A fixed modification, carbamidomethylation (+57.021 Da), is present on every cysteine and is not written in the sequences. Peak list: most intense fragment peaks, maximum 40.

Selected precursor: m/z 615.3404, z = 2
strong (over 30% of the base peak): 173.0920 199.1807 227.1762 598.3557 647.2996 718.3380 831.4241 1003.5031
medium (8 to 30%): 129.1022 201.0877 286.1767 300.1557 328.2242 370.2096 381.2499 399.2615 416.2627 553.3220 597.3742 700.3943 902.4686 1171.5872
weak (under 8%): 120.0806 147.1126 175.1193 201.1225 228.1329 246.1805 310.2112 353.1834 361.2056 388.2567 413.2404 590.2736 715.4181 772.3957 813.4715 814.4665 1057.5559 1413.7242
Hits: {"LITALAGNDDVK": "confident, 99%"}
PTMs: none | Elemental formula: C53H92N14O19 | Matched intensity: 68% | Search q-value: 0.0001 | Species: Trichoplusia ni | Observed mass: 1228.666 Da
Explained peaks: 129.1022 -> y1-H2O, 147.1126 -> y1, 173.0920 -> int(TA), 199.1807 -> a2, 227.1762 -> b2, 246.1805 -> y2, 286.1767 -> int(ITA), 310.2112 -> b3-H2O, 328.2242 -> b3, 361.2056 -> y3, 381.2499 -> b4-H2O, 399.2615 -> b4, 590.2736 -> y5, 647.2996 -> y6, 718.3380 -> y7, 831.4241 -> y8, 902.4686 -> y9, 1003.5031 -> y10

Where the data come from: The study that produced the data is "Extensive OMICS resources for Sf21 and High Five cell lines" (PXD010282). The study's record names Spodoptera frugiperda and Trichoplusia ni. Recorded for this sample: strain: High Five; material: cells; extract: tryptic peptides, high pH reversed-phase prefractionated; method: MaxQuant Andromeda peak list, HCD FTMS. The protease used was trypsin. Fragments with a clear isotope pattern were recalculated as singly charged ions.